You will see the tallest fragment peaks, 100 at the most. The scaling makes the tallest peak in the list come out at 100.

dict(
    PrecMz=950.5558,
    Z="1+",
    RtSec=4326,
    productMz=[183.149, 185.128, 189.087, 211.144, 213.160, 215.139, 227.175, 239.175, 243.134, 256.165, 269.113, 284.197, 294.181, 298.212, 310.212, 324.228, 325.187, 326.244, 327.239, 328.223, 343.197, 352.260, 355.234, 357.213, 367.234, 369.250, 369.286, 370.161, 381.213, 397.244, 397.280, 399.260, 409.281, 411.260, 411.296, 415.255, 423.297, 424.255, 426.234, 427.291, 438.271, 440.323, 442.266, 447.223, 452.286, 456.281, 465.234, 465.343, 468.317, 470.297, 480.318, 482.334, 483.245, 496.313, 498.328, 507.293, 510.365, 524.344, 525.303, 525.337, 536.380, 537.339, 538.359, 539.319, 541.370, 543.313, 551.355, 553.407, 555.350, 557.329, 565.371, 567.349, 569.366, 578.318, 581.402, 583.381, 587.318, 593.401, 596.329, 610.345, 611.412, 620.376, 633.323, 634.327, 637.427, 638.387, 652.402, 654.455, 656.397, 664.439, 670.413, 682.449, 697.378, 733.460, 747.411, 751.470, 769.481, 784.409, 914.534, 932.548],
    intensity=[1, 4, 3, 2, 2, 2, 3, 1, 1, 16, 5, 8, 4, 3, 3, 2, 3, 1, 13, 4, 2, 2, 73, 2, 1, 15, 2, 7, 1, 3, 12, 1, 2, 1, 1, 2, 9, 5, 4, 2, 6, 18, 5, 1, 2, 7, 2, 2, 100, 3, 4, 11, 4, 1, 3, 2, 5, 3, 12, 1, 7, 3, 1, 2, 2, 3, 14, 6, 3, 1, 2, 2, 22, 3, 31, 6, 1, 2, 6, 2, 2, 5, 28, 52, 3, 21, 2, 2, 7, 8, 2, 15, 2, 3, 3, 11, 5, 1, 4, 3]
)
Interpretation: ALAVIITSY, probability 0.99
Chemical formula: C45H75N9O13 | Calculated mass: 949.5484 Da | Explained intensity: 52% | Bond coverage: 7 of 8 | Source protein: Renin receptor (ATP6AP2, O75787) | Position in protein: 318-326 | Taxon: Homo sapiens | Observed mass: 949.549 Da | Residues the ladder does not order: A1-L2
Peak annotations:
269.113 → y2
370.161 → y3
483.245 → y4
596.329 → y5
185.128 → b2
256.165 → b3
355.234 → b4
468.317 → b5
581.402 → b6
682.449 → b7
769.481 → b8
465.234 → y4-H2O
578.318 → y5-H2O
664.439 → b7-H2O
751.470 → b8-H2O
327.239 → a4
440.323 → a5
553.407 → a6
654.455 → a7
932.548 → parent-H2O
189.087 → internal TS
213.160 → internal VI
215.139 → internal IT
227.175 → internal II
284.197 → internal LAV
310.212 → internal IIT-H2O
326.244 → internal VII
328.223 → internal IIT
397.280 → internal LAVI
415.255 → internal IITS
427.291 → internal VIIT

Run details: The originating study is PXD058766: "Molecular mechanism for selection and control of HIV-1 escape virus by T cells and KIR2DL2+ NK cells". The study's record names Homo sapiens and Human immunodeficiency virus 1. The study examines how HLA-C*12:02-restricted CD8+ T cells select an HIV-1 Pol escape mutant (PolV472A) and how KIR2DL2+ NK cells recognise cells infected with it. HLA class I immunopeptidomes were profiled from CD4.221-C*12:02 cells infected with wild-type NL4-3 or the PolV472A mutant virus, each sample split into odd and even HPLC fraction pools. The sample: strain: CD4.221-C*12:02; material: B lymphoblastoid cells; treatment: HIV-1 NL4-3 PolV472A infection; genotype: virus Pol V472A mutant; time: 3 days post infection; extract: HLA class I peptides (W6/32 immunoprecipitation); fraction: odd fraction pool. Keep in mind that nobody digested this sample with a protease before measuring it. Acquired on Q Exactive HF.